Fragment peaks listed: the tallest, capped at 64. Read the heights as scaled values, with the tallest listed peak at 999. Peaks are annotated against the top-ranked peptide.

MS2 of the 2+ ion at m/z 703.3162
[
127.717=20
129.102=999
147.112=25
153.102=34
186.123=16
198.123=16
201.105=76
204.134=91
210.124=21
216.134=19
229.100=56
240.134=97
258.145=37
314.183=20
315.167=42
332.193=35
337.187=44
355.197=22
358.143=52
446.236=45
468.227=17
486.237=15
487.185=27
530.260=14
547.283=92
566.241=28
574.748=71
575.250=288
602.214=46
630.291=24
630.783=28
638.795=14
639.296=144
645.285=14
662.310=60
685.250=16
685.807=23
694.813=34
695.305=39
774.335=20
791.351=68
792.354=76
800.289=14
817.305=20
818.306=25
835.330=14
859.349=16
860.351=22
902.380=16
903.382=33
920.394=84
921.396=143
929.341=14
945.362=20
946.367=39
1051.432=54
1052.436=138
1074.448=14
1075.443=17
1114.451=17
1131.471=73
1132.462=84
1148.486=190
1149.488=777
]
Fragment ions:
147.112,y1
204.134,y2
332.193,y3
446.236,y4
547.283,y5
662.310,y6
791.351,y7
920.394,y8
1051.432,y9
1148.486,y10
574.748,y10(2+)
638.795,y11(2+)
258.145,b2
355.197,b3
486.237,b4
859.349,b7
1074.448,b9
129.102,y1-H2O
186.123,y2-H2O
314.183,y3-H2O
315.167,y3-NH3
530.260,y5-NH3
645.285,y6-NH3
902.380,y8-H2O
1131.471,y10-NH3
240.134,b2-H2O
337.187,b3-H2O
468.227,b4-H2O
358.143,internal-PME
487.185,internal-PMEE
602.214,internal-PMEED
1075.443,b9 iso1
Match: [Acetyl]-SKPMEEDTNQGK (0.99)
Theoretical neutral mass: 1404.6191 Da | Share of listed intensity explained: 51% | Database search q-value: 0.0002 | Measured neutral mass: 1404.618 Da | Order taken from the database: none

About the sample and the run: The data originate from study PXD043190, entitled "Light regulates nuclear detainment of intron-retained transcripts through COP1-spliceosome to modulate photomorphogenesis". Sample organism: Arabidopsis thaliana. Experimental condition: genotype: DCS3 overexpression (HA tag); treatment: immunoprecipitation bait DCS3 (HA tag). Digestion protease: trypsin. The mass spectrometer used was Orbitrap Fusion, with HCD as the fragmentation method.